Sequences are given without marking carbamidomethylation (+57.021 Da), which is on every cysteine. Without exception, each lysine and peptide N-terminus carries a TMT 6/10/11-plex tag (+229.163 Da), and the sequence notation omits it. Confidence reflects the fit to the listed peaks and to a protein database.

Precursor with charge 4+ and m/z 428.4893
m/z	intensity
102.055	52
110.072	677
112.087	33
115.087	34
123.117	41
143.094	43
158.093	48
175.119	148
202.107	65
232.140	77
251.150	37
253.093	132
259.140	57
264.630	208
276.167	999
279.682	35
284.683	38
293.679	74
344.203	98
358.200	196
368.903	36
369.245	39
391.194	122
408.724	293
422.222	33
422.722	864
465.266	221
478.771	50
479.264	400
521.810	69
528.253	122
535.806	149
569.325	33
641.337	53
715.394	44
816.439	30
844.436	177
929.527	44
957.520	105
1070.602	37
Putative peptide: RAEEELLLHDTR (prob. 99%)
PTMs: only the fixed ones
Chemical formula: C70[13C]4H124N21[15N]O24
Mass error: +1.0 ppm
Bond coverage: 9 of 11
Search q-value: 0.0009
Source protein: Protein phosphatase 1 regulatory subunit 12C (Ppp1r12c, Q3UMT1)
Protein positions: 203-214
Species: Mus musculus
Precursor neutral mass: 1709.928 Da
Fragment ions:
102.055 immonium E
110.072 immonium H
112.087 immonium R-NH3
158.093 y1-NH3
175.119 y1
251.150 int. LH
253.093 int. HD
259.140 y2-NH3
264.630 y4++
276.167 y2
293.679 b3++
358.200 b4++
391.194 y3
422.722 b5++
479.264 b6++
528.253 y4
535.806 b7++
569.325 b3-NH3
641.337 y5
715.394 b4
816.439 a5
844.436 b5
929.527 a6
957.520 b6
1070.602 b7

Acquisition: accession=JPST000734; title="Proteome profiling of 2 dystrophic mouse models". The specimen is from Mus musculus. Experimental condition: strain: C57BL/6 background; material: tibialis anterior muscle; health: mixed: healthy and Duchenne muscular dystrophy models; multiplexed genotypes: wild type, mdx, mdx52 (3 mice each); fraction: IEF fraction 68. Enzymatic digestion was performed using trypsin. The instrument was Q Exactive, and the fragmentation method was HCD.